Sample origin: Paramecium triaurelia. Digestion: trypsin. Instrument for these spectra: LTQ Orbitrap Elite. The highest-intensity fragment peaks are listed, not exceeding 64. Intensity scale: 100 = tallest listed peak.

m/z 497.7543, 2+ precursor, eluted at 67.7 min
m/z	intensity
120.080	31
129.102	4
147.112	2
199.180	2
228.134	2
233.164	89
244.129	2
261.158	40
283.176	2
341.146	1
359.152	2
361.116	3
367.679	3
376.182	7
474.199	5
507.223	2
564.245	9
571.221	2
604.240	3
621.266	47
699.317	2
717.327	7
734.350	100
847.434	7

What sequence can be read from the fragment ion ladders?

The 2+ precursor ion, m/z 497.7543, has neutral mass 993.494 Da.

We read the y series from the C-terminus, starting from water plus a proton (19.018):
y1 147.112: +128.094 = K
y3 376.182: +229.070 = a gap, perhaps D + N
y4 507.223: +131.041 = M
y5 564.245: +57.022 = G
y6 621.266: +57.021 = G
y8 847.434: +226.168 = tentatively L/I + L/I
Step from the last y ion to MH+: 147.07 = F

For the b series, read from the N-terminus and start from a proton (1.007):
b2 261.158: +260.151 = a gap, perhaps F + L/I
b(n) 734.350: +473.192 = an unresolved gap
What remains between the final b ion and the whole peptide (MH+, less water)? 242.14 = a gap, perhaps E + L/I, or K + N

Given the precursor mass, the b ion at 261.158 and the y ion at 847.434 break bonds that are 113.08 apart: L/I
Given the precursor mass, the b ion at 261.158 and the y ion at 621.266 break bonds that are 113.08 apart: L/I
Given the precursor mass, the b ion at 734.350 and the y ion at 376.182 break bonds that are 115.02 apart: D
Given the precursor mass, the b ion at 734.350 and the y ion at 147.112 break bonds that are 114.05 apart: N

FILGGMDNK is the matched peptide, and its calculated mass is 993.495 Da. Note that the steps do not separate L from I.

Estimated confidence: 99%
Fragment annotation: 120.080 is immonium F | 129.102 is y1-H2O | 147.112 is y1 | 228.134 is internal LGG | 233.164 is a2 | 244.129 is y2-NH3 | 261.158 is b2 | 359.152 is y3-NH3 | 361.116 is internal MDN | 367.679 is y7 2+ | 376.182 is y3 | 507.223 is y4 | 564.245 is y5 | 604.240 is y6-NH3 | 621.266 is y6 | 717.327 is y7-NH3 | 734.350 is b7 | 847.434 is y8